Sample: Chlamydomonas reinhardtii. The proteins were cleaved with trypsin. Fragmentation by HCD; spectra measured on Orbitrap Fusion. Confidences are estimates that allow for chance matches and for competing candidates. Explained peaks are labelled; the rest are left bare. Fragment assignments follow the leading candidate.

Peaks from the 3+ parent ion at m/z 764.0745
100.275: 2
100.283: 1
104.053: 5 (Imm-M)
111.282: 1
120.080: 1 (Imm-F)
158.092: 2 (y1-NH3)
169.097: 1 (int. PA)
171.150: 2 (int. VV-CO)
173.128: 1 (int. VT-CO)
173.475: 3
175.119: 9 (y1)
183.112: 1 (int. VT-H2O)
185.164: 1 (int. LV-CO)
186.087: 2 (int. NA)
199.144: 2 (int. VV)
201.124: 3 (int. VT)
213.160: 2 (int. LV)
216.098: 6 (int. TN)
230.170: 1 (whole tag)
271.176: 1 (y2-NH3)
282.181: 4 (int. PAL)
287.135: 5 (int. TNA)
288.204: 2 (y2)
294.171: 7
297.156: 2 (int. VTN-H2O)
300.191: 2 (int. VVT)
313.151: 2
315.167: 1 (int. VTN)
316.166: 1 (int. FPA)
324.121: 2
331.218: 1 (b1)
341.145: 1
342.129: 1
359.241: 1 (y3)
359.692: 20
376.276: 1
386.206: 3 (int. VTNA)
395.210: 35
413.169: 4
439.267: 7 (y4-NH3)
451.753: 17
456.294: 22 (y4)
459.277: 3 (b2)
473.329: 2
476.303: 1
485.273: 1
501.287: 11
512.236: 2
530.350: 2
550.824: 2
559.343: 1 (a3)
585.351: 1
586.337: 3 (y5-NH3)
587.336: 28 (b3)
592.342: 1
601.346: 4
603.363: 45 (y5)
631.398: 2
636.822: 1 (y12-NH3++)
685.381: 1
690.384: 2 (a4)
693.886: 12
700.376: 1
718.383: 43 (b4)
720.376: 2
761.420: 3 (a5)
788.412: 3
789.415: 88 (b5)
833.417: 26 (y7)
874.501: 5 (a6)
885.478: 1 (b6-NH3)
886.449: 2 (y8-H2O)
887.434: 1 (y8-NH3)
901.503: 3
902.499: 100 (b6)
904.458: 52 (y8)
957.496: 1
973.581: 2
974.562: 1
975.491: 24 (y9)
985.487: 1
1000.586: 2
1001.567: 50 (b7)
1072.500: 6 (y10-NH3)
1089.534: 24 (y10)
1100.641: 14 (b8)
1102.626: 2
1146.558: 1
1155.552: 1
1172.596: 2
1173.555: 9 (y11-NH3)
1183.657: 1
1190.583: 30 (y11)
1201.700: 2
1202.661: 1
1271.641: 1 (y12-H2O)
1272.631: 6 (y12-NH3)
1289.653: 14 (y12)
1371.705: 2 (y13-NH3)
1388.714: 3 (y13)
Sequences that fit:
#1 (tmt)-TQQMALVVTNAAN(deam)DFPALR (80%)